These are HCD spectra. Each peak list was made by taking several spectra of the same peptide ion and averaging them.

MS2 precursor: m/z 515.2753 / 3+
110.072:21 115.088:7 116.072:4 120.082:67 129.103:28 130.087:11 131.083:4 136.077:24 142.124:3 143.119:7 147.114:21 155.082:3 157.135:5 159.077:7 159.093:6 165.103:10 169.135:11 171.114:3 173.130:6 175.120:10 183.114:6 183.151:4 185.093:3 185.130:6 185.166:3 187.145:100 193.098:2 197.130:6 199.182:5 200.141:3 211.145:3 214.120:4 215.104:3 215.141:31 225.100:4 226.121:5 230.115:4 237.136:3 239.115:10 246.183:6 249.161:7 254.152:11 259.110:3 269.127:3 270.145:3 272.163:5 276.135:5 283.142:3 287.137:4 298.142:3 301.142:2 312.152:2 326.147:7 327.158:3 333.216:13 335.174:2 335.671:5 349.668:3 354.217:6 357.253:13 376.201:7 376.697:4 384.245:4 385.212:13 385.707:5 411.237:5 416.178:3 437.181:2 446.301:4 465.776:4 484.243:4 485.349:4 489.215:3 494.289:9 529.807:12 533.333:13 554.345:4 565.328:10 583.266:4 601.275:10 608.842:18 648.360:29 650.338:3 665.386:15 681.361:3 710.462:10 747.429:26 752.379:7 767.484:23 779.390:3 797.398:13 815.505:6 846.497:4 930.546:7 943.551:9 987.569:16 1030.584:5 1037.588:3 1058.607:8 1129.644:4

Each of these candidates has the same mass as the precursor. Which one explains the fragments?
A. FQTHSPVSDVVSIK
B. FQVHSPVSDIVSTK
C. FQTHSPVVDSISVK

FQTHSPVVDSISVK, listed as C. Matched b and y ions per candidate: 11 for A, 2 for B and 15 for C.

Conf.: secure
Annotation: 120.082: immonium F, 215.141: y(4)-NH3^2, 648.360: y(6), 129.103: y(1)-H2O, 747.429: y(7), 147.114: y(1), 110.072: immonium H, 533.333: y(5), 333.216: y(3), 797.398: b(7), 130.087: y(1)-NH3, 601.275: b(5), 943.551: y(9), 326.147: int(THS), 246.183: y(2), 276.135: b(2), 1030.584: y(10), 446.301: y(4), 583.266: b(5)-H2O, 846.497: y(8), 779.390: b(7)-H2O, 349.668: b(6)^2, 259.110: b(2)-NH3, 301.142: b(5)^2